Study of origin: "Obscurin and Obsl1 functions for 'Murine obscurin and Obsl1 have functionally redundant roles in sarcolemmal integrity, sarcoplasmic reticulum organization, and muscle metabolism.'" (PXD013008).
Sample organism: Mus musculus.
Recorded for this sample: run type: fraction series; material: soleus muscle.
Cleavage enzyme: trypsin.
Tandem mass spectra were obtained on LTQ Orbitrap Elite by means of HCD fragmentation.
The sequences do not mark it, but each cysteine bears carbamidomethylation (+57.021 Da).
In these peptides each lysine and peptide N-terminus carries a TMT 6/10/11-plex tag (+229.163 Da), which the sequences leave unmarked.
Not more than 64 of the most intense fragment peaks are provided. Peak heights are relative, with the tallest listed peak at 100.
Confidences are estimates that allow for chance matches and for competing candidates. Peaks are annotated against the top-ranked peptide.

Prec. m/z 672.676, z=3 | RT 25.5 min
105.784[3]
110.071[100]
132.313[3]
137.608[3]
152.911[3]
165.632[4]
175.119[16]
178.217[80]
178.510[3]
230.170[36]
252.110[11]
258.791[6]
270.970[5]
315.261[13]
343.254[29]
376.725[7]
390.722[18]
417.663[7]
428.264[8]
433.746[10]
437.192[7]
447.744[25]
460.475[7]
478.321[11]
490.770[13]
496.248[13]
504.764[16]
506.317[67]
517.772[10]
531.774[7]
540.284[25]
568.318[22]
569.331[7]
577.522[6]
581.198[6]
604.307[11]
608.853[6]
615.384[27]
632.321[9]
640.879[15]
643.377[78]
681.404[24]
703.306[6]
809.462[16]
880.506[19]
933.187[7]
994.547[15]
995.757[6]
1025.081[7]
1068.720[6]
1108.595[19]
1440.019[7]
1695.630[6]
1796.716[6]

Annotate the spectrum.
175.12 = y1 +R, 343.25 = b1 +L, 506.32 = b2 +Y, 643.38 = b3 +H, 390.72 = b4++ +H, 447.74 = b5++ +N, 504.76 = b6++ +N, 540.28 = b7++ +A, 604.31 = b8++ +Q, 428.26 = y4-CH4SO, 632.32 = y6-CH4SO, 496.25 = b6-NH3++, 531.77 = b7-NH3++, 315.26 = a1, 478.32 = a2, 615.38 = a3, 252.11 = int. HN, 437.19 = int. HNNA, 110.07 = Imm-H, 230.17 = cleaved tag

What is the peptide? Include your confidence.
{"LYHHNNAQLGM(ox)AVM(ox)R": "confident, 99%"}

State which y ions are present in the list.
y1.